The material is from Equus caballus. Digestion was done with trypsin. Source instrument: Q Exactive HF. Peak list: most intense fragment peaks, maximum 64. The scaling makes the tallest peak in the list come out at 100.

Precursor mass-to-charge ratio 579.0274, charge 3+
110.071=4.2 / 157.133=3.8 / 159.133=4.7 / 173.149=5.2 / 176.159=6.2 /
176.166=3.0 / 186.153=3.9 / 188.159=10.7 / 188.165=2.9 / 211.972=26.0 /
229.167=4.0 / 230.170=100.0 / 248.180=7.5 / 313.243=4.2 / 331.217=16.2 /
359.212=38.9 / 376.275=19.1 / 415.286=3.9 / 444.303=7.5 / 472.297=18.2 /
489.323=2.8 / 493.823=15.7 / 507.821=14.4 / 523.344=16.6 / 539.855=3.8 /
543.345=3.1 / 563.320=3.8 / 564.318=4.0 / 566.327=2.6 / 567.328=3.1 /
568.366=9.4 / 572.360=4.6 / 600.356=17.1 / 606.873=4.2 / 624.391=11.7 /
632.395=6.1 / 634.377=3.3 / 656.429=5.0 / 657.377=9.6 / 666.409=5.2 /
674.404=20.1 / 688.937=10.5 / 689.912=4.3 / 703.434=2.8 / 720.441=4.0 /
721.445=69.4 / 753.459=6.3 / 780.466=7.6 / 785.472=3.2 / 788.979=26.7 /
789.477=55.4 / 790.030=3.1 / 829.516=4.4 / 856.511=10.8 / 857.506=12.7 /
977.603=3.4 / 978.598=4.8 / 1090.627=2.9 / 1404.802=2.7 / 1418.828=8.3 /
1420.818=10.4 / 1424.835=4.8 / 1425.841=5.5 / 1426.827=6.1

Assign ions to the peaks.
tag ion at 230.170 | a1 at 331.217 | b1 at 359.212 | y1 at 376.275 | a2 at 444.303 | b2 at 472.297 | b5²⁺ at 507.821 | y2 at 523.344 | y5²⁺ at 539.855 | int QGK[+229.1629] at 543.345 | y6²⁺ at 568.366 | a3 at 572.360 | b3 at 600.356 | b7²⁺ at 606.873 | y3 at 624.391 | y7²⁺ at 632.395 | int LQGK[+229.1629] at 656.429 | b4 at 657.377 | y8²⁺ at 688.937 | y4-H2O at 703.434 | y4 at 721.445

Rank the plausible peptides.
[+229.1629]-ELQGK[+229.1629]PTFK[+229.1629] 99%

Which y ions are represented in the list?
y1, y2, y3, y4, y5, y6, y7 and y8.